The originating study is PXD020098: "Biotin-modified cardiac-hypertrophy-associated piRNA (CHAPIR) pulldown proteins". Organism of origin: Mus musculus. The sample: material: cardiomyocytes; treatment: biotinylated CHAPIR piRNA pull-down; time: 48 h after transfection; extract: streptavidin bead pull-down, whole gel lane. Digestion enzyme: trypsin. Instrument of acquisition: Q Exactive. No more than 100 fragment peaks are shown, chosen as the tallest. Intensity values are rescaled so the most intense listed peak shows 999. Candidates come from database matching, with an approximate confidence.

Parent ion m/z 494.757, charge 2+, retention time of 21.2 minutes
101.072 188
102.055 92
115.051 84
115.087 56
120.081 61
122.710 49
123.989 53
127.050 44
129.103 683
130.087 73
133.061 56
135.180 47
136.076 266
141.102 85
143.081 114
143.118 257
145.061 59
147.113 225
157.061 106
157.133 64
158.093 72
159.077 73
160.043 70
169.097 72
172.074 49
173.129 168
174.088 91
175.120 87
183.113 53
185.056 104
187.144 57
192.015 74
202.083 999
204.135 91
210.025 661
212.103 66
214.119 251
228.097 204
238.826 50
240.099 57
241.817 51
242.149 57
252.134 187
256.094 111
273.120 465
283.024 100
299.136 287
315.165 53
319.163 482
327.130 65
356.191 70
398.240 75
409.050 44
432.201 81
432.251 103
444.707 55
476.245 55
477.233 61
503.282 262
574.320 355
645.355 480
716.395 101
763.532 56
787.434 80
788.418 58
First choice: SNAAAAALD[+57.0215]K
ID confidence: favoured, 75%
Could also be: -
Neutral mass: 987.499 Da
What each peak is: 147.113 (y1), 319.163 (y2), 503.282 (y4), 574.320 (y5), 645.355 (y6), 716.395 (y7), 787.434 (y8), 202.083 (b2), 273.120 (b3), 129.103 (y1-18), 130.087 (y1-17), 185.056 (b2-17), 256.094 (b3-17), 327.130 (b4-17), 174.088 (a2), 115.087 (AA-28 internal), 143.081 (AA internal), 214.119 (AAA internal)